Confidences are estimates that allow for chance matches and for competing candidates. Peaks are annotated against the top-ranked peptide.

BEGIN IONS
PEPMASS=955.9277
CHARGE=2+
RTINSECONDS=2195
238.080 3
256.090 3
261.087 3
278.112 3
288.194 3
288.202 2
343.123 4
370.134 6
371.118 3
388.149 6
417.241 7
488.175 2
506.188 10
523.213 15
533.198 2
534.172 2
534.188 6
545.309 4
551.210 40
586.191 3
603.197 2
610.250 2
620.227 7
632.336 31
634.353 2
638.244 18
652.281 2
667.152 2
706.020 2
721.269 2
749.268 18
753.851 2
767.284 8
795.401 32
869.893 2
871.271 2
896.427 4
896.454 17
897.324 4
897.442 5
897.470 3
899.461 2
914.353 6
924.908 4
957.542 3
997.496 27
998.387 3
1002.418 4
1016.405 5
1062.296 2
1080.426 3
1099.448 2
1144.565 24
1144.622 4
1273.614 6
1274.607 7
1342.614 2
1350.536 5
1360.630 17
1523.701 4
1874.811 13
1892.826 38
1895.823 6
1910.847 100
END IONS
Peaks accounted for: 256.090 = b3-H2O | 278.112 = internal-NY | 288.202 = y2 | 370.134 = b4-H2O | 371.118 = b4-NH3 | 388.149 = b4 | 417.241 = y3 | 523.213 = a5 | 533.198 = b5-H2O | 534.188 = b5-NH3 | 545.309 = y4 | 551.210 = b5 | 610.250 = a6 | 620.227 = b6-H2O | 632.336 = y5 | 638.244 = b6 | 749.268 = b7-H2O | 753.851 = y12-NH3²⁺ | 767.284 = b7 | 795.401 = y6 | 869.893 = y14²⁺ | 896.454 = y7 | 897.324 = b8-NH3 | 914.353 = b8 | 997.496 = y8 | 998.387 = b9-NH3 | 1144.565 = y9 | 1273.614 = y10 | 1274.607 = y10 iso1 | 1342.614 = y11-H2O | 1360.630 = y11 | 1523.701 = y12 | 1910.847 = parent
Proposed peptide: DGTNYSEFTTYSQELR (0.99)
Elemental formula: C82H119N21O32
Theoretical neutral mass: 1909.8330 Da
Precursor error: +4.1 ppm
Species: Caulobacter vibrioides
Observed mass: 1909.841 Da

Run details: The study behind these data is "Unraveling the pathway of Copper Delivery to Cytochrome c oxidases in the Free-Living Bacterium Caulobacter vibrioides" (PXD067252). Sample: Caulobacter vibrioides NA1000. Washed cell pellets lysed by pressure disruption with 0.01% SDS; FASP with DTT/iodoacetamide and overnight trypsin digestion; nanoElute C18 25 cm nano-LC coupled to timsTOF Pro, DDA-PASEF, Mascot search. Sample conditions: strain: NA1000; material: whole cells. Proteins were cut into peptides with trypsin. Measured on timsTOF Pro.